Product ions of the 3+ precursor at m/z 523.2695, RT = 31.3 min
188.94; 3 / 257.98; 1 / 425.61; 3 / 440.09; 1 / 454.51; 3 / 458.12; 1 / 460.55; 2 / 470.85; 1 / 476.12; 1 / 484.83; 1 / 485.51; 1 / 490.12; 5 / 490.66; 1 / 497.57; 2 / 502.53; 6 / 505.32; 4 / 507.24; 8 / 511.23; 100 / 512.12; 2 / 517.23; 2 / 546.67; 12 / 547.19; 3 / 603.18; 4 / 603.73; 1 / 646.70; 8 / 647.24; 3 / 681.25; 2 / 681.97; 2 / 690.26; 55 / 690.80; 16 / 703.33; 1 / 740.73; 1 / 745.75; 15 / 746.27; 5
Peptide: STSSLLEACTFRRP (0.99)
Share of listed intensity explained: 32% | Backbone bonds with an ion: 5 of 13 | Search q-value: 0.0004 | Species: Homo sapiens | Peptide ends: one end was not made by the enzyme | Residues whose order the peaks leave open: S1-T2, E7-P14
Ions assigned: 490.12 -> y8^2, 546.67 -> y9^2, 603.18 -> y10^2, 646.70 -> y11^2, 690.26 -> y12^2, 188.94 -> b2

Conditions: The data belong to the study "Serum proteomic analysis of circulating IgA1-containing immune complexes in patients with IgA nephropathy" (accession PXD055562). The material is from Homo sapiens. Digestion protease: trypsin. Source instrument: LTQ Orbitrap Velos. Expect fragment mass errors of up to 0.5 m/z.